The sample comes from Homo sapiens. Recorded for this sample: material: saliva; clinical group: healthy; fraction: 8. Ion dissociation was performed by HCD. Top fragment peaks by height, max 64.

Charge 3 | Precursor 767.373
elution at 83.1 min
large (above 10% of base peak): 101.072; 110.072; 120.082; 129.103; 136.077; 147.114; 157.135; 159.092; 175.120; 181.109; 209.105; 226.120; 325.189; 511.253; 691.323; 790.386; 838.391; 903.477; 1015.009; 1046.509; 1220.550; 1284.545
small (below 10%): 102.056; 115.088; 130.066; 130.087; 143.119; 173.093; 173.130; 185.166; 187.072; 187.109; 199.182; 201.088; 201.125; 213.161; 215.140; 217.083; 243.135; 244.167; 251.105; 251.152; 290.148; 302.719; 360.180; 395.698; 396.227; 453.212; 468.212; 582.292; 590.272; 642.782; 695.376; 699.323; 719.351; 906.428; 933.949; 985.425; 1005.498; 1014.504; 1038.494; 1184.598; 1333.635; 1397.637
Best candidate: HAPQVADAILGNKM(ox)FTHYDR
How sure: 90%
Modified residues: oxidation on M14; Explained intensity: 58%; Protein: Clathrin heavy chain 2 (CLTCL1, P53675); Taxon: Homo sapiens; Measured neutral mass: 2299.097 Da; Residues the ladder does not order: H1-A2, P3-D7, L10-K13
Peak annotations: 175.120 = y(1); 290.148 = y(2); 453.212 = y(3); 590.272 = y(4); 691.323 = y(5); 838.391 = y(6); 985.425 = y(7); 209.105 = b(2); 719.351 = b(7); 360.180 = b(7)++; 790.386 = b(8); 395.698 = b(8)++; 903.477 = b(9); 181.109 = a(2); 187.072 = int. AD; 226.120 = int. PQ; 325.189 = int. PQV; 396.227 = int. APQV; 511.253 = int. PQVAD; 582.292 = int. PQVADA; 101.072 = imm(Q); 110.072 = imm(H); 120.082 = imm(F); 136.077 = imm(Y)